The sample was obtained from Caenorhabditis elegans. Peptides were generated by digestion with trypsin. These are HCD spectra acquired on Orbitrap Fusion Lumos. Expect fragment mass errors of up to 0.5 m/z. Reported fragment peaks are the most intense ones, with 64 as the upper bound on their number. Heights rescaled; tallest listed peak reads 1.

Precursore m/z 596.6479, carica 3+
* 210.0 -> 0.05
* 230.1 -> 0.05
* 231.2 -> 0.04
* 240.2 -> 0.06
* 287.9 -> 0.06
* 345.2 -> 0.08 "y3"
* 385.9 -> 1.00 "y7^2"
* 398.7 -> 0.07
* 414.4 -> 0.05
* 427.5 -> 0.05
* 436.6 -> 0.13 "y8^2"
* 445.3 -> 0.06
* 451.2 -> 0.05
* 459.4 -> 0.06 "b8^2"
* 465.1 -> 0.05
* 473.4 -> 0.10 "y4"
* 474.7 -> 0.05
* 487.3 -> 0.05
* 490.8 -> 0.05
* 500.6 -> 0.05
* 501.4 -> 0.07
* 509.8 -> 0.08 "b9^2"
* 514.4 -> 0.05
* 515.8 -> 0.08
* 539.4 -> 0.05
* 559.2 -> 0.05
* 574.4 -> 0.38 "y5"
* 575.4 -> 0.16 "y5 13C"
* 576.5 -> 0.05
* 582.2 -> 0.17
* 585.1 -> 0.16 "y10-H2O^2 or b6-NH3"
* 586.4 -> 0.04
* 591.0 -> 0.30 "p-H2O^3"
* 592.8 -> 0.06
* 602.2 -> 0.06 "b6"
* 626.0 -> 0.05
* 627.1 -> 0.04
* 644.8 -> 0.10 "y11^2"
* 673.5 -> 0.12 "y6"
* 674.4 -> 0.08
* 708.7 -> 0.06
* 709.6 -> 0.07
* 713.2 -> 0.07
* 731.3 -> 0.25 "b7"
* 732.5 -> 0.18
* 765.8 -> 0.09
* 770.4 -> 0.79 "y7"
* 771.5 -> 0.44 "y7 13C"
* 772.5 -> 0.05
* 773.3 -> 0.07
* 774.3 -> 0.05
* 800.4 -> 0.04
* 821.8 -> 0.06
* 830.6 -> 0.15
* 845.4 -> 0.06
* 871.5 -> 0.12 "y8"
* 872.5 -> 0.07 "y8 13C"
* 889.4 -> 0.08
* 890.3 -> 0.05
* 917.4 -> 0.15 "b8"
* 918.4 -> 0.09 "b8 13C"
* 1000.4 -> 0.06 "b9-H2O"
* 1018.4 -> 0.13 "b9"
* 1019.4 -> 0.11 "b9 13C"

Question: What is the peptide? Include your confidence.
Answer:
#1 GGEKETEWTPVTKLGR (very strong)

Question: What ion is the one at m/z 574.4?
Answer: m/z 574.4 is labelled y5, which refers to the last 5 residues (TKLGR), charge 1+.

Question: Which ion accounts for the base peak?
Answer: For m/z 385.9, the assignment is y7^2: the last 7 residues (PVTKLGR), charge 2+.

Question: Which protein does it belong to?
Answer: Small ribosomal subunit protein uS5 (rps-2, P51403), residues 50 to 65.

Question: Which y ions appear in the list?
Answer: y3, y4, y5, y6, y7, y8 and y11.